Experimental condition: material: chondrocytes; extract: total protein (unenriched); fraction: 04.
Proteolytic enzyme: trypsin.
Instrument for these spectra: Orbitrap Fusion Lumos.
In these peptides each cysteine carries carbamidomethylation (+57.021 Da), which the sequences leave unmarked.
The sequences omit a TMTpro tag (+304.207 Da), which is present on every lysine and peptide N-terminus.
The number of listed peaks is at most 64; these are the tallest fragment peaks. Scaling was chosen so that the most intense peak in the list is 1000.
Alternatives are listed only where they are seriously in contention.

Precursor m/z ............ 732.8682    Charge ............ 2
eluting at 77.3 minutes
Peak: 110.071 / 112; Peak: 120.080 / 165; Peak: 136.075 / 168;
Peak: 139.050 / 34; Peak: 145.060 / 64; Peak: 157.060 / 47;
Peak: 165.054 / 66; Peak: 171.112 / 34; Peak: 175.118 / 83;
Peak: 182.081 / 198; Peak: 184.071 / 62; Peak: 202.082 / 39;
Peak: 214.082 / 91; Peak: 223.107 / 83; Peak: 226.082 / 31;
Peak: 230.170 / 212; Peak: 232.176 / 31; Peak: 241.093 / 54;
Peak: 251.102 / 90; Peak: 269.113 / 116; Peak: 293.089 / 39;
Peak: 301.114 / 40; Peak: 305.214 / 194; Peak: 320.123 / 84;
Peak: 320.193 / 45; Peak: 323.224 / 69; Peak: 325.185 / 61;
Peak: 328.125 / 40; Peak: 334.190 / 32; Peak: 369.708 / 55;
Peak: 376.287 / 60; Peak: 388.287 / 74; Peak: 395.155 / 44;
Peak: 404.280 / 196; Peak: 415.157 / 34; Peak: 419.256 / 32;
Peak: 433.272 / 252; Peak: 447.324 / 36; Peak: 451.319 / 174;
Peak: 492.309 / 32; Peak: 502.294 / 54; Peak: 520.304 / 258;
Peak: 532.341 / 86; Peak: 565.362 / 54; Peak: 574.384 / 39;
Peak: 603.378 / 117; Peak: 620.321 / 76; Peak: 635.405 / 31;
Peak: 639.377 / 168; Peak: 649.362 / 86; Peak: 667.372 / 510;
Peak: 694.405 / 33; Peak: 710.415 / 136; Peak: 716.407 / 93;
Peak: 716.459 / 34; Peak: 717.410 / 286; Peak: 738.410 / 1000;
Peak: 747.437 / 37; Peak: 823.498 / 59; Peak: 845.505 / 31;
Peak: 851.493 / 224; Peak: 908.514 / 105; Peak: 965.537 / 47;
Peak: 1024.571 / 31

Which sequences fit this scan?
QSFAIGGSGSSY
Confidence in the match: 0.99
Could also be: -

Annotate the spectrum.
120.080 is immonium F, 136.075 is immonium Y, 145.060 is internal GS, 171.112 is internal IG, 182.081 is y1, 184.071 is internal GGS-18, 202.082 is internal GGS, 251.102 is y2-18, 269.113 is y2, 305.214 is intact tag, 395.155 is y4-18, 433.272 is b1, 492.309 is a2, 502.294 is b2-18, 520.304 is b2, 639.377 is a3, 649.362 is b3-18, 667.372 is b3, 710.415 is a4, 738.410 is b4, 823.498 is a5, 851.493 is b5, 908.514 is b6, 965.537 is b7

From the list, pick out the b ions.
b1, b2, b3, b4, b5, b6 and b7.

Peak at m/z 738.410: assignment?
The identity of the m/z 738.410 peak is b4: the first 4 residues (QSFA), charge 1+.